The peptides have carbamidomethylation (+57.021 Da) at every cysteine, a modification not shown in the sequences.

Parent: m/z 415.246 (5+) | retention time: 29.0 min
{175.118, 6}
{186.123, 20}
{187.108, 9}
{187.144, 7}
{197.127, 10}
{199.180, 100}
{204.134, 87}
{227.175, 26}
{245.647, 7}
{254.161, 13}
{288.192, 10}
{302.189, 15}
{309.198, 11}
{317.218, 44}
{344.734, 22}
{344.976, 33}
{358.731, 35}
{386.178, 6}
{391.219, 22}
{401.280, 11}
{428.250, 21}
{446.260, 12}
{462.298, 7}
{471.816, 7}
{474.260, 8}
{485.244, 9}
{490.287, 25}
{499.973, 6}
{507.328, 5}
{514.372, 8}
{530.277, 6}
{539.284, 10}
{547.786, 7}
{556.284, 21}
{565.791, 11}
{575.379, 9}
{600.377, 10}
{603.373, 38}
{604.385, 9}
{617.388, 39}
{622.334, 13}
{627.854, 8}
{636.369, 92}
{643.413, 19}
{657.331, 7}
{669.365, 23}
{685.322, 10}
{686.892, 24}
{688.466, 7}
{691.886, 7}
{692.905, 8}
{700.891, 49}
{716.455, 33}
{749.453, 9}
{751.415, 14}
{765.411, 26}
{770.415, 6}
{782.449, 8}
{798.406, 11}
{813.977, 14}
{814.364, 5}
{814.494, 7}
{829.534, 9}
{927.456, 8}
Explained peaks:
y2-18	186.123
y2-17	187.108
a2	199.180
y2	204.134
b2	227.175
int. PR	254.161
b5^2+	309.198
y3	317.218
b6^2+	358.731
int. RND	386.178
int. PRH	391.219
y4-18	428.250
y4	446.260
b8^2+	471.816
int. VRND	485.244
int. PRHV	490.287
b13^3+	499.973
y9^2+	530.277
y10^2+	565.791
int. PRHVL	603.373
b5	617.388
y11^2+	622.334
a6	688.466
b6	716.455
b13^2+	749.453
b14^2+	813.977
b7	829.534
Top candidate: IIPRHVLLAVRNDEELGK
Reliability: 99%
Formula: C92H158N28O26
Calculated mass: 2071.1902 Da
Matched intensity: 54%
Bonds covered: 10 of 17
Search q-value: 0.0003
Residues whose order the peaks leave open: P3-H5, V10-D13, G17-K18

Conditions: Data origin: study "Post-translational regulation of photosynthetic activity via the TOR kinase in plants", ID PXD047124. The analysed material came from Nicotiana benthamiana. Conditions of this sample: material: leaf; treatment: vehicle (DMSO). Digestion was done with trypsin. Spectra were recorded on Q Exactive using HCD fragmentation.